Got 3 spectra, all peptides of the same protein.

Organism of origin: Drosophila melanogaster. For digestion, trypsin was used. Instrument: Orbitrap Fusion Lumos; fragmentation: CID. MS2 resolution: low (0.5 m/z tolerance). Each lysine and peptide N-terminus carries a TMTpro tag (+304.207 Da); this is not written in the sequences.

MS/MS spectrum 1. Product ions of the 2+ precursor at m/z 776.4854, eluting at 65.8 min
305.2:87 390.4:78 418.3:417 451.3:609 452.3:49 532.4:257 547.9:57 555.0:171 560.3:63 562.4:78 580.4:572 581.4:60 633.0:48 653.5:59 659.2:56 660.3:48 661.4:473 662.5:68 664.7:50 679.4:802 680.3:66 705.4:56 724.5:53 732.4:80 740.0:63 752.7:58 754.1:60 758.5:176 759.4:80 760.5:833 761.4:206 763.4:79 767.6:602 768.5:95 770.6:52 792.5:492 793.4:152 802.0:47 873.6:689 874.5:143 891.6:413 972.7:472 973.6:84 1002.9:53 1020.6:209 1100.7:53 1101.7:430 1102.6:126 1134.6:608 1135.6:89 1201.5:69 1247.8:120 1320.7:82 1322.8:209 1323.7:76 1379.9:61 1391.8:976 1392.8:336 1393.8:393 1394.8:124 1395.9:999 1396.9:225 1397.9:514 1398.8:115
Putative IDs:
- LNEVIVEK, near certain
Identified fragments: 390.4 a(1)+; 418.3 b(1)+; 451.3 y(1)+; 452.3 y(1)+ 13C; 532.4 b(2)+; 562.4 y(2)-H2O+; 580.4 y(2)+; 581.4 y(2)+ 13C; 661.4 b(3)+; 679.4 y(3)+; 680.3 y(3)+ 13C; 732.4 a(4)+; 760.5 b(4)+; 761.4 b(4)+ 13C; 767.6 precursor-H2O++; 792.5 y(4)+; 793.4 y(4)+ 13C; 873.6 b(5)+; 891.6 y(5)+; 972.7 b(6)+; 973.6 b(6)+ 13C; 1020.6 y(6)+; 1101.7 b(7)+; 1102.6 b(7)+ 13C; 1134.6 y(7)+; 1135.6 y(7)+ 13C

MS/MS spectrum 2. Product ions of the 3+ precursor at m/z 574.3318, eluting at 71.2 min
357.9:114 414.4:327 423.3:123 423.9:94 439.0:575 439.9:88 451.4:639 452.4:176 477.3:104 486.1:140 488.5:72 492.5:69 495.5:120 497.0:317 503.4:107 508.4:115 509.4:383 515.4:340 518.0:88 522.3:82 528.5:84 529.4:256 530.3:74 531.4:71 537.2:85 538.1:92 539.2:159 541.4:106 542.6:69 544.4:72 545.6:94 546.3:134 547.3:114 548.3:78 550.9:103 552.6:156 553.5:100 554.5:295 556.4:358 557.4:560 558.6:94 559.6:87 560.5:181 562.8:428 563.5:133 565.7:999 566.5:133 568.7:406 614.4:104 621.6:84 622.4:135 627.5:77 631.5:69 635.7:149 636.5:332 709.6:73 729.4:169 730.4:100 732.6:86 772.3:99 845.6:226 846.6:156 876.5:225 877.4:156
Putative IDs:
- VVQTIM(ox)DYK, near certain
Identified fragments: 414.4 b(5)-H2O++; 423.3 b(5)++; 439.0 y(4)++; 451.4 y(1)+; 452.4 y(1)+ 13C; 495.5 y(5)++; 497.0 b(6)++; 503.4 b(2)+; 554.5 b(7)++; 568.7 precursor-H2O+++; 614.4 y(2)+; 631.5 b(3)+; 729.4 y(3)+; 730.4 y(3)+ 13C; 732.6 b(4)+; 845.6 b(5)+; 846.6 b(5)+ 13C; 876.5 y(4)+; 877.4 y(4)+ 13C

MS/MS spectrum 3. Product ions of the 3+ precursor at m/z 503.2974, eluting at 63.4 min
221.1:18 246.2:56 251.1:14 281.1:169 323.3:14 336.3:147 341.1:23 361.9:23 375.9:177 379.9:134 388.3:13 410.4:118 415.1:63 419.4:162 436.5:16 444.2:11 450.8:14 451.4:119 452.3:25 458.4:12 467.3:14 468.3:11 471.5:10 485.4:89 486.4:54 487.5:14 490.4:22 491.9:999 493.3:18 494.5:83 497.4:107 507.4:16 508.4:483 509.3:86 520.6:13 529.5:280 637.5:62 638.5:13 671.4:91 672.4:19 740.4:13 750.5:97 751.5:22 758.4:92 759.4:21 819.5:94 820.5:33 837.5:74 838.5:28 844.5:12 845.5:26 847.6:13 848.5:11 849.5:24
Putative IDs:
- GQFISYGK, near certain
Identified fragments: 336.3 y(3)++; 375.9 b(4)++; 379.9 y(4)++; 410.4 b(5)-H2O++; 419.4 b(5)++; 451.4 y(1)+; 452.3 y(1)+ 13C; 491.9 b(6)-H2O++; 497.4 precursor-H2O+++; 508.4 y(2)+; 509.3 y(2)+ 13C; 529.5 b(7)++; 637.5 b(3)+; 638.5 b(3)+ 13C; 671.4 y(3)+; 672.4 y(3)+ 13C; 750.5 b(4)+; 751.5 b(4)+ 13C; 758.4 y(4)+; 759.4 y(4)+ 13C; 819.5 b(5)-H2O+; 837.5 b(5)+; 838.5 b(5)+ 13C

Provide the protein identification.
Kazachoc, isoform G (kcc, A0A0B4LGD3).

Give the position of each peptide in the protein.
GQFISYGK (349-356), VVQTIMDYK (907-915), LNEVIVEK (1015-1022).

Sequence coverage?
A total of 25 of 1077 residues (2%).